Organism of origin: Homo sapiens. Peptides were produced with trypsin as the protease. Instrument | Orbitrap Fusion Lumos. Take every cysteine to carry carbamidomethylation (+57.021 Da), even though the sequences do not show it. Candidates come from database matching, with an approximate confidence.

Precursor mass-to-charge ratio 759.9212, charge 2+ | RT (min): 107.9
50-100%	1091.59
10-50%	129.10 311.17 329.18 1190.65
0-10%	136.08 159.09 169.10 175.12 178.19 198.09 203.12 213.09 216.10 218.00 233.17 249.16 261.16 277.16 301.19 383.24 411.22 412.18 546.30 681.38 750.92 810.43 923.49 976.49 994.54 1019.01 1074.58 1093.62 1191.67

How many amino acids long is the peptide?
Length: 14 residues.

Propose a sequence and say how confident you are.
QSIVPALEIANAHR (0.99)

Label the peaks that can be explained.
169.10 (internal-PA); 175.12 (y1); 198.09 (b2-H2O); 216.10 (b2); 301.19 (a3); 311.17 (b3-H2O); 329.18 (b3); 411.22 (b4-NH3); 546.30 (y10^2+); 681.38 (y6); 750.92 (prec-H2O^2+); 810.43 (y7); 923.49 (y8); 994.54 (y9); 1074.58 (y10-NH3); 1091.59 (y10); 1190.65 (y11)

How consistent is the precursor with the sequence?
Error -2.4 ppm vs. calculated m/z 759.9230.

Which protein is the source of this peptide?
60 kDa heat shock protein, mitochondrial (HSPD1, P10809), residues 255 to 268.

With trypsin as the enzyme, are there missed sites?
It has none.

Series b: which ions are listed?
b2 and b3.